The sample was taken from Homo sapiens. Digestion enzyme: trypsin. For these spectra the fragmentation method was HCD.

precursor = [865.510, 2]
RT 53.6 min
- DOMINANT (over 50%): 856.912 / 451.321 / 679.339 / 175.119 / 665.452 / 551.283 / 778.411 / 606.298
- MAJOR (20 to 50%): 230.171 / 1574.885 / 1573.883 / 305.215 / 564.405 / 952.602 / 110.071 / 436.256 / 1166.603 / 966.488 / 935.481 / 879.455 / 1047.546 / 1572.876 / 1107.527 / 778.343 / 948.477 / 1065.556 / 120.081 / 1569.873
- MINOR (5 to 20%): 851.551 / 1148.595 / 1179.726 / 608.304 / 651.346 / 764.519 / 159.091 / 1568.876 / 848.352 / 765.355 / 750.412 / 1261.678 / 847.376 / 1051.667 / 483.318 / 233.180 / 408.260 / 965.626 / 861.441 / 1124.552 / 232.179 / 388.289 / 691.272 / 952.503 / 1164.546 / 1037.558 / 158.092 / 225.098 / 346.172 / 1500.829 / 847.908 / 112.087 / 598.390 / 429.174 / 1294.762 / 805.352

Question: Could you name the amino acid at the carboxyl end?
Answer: K (lysine).

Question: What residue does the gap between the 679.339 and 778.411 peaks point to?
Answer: The peaks are 99.072 apart, matching valine (V) with residue mass 99.068.

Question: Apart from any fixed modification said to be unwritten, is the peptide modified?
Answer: Yes. On the peptide: a TMTpro tag on the N-terminus and a TMTpro tag on K11.

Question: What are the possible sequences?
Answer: [TMTpro]-MDGAVTSVTIK[TMTpro]
Confidence in the match: good, 90%
Alternative assignments: nothing close

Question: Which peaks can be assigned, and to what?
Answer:
451.321 y1
564.405 y2
665.452 y3
764.519 y4
851.551 y5
952.602 y6
1051.667 y7
1179.726 y9
1294.762 y10
436.256 b1
551.283 b2
608.304 b3
679.339 b4
778.411 b5
879.455 b6
966.488 b7
1065.556 b8
1166.603 b9
861.441 b6-H2O
948.477 b7-H2O
1047.546 b8-H2O
1148.595 b9-H2O
1261.678 b10-H2O
408.260 a1
651.346 a4
750.412 a5
1037.558 a8
305.215 cleaved tag

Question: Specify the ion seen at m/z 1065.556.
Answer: Ion: b8. m/z: 1065.556. Corresponds to the first 8 residues (MDGAVTSV), charge 1+.

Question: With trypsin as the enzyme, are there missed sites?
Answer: None were missed.

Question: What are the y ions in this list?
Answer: y1, y2, y3, y4, y5, y6, y7, y9 and y10.

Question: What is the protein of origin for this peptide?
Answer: Nuclear receptor coactivator 1 (NCOA1, Q15788), residues 836 to 846.